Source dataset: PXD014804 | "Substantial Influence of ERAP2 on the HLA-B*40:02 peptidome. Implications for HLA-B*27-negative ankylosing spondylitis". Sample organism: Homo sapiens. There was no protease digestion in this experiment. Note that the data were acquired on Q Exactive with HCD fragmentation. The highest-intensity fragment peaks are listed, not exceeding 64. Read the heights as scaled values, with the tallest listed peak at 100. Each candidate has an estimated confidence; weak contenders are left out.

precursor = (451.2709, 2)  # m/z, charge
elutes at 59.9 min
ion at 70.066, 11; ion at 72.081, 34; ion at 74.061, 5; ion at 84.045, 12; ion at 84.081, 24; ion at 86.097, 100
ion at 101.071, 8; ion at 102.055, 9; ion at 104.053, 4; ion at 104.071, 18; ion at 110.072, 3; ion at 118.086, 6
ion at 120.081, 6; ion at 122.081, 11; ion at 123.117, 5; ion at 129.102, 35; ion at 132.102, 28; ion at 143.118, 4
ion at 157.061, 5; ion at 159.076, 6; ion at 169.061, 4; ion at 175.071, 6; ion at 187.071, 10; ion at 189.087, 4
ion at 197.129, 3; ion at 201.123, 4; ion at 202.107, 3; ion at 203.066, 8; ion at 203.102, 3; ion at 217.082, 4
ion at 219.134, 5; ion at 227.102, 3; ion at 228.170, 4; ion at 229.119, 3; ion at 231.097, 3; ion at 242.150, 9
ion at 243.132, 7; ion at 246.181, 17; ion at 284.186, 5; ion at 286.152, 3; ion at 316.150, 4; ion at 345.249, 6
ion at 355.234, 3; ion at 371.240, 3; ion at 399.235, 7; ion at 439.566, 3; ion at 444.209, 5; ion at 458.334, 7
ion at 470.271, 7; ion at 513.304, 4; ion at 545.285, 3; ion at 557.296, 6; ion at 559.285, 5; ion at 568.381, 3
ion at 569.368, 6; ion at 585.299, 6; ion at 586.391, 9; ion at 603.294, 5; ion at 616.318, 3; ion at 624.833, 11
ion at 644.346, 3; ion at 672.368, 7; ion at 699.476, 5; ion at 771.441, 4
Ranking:
1) SDIQIVKV	99%
Matched intensity: 48%
Precursor neutral mass: 900.527 Da
Ions assigned: 118.086 is y1, 246.181 is y2, 345.249 is y3, 458.334 is y4, 586.391 is y5, 699.476 is y6, 203.066 is b2, 316.150 is b3, 444.209 is b4, 557.296 is b5, 228.170 is y2-18, 569.368 is y5-17, 175.071 is a2, 355.234 is internal IQI, 72.081 is imm V, 84.045 is imm Q-17, 84.081 is imm K-17, 86.097 is imm L/I, 101.071 is imm Q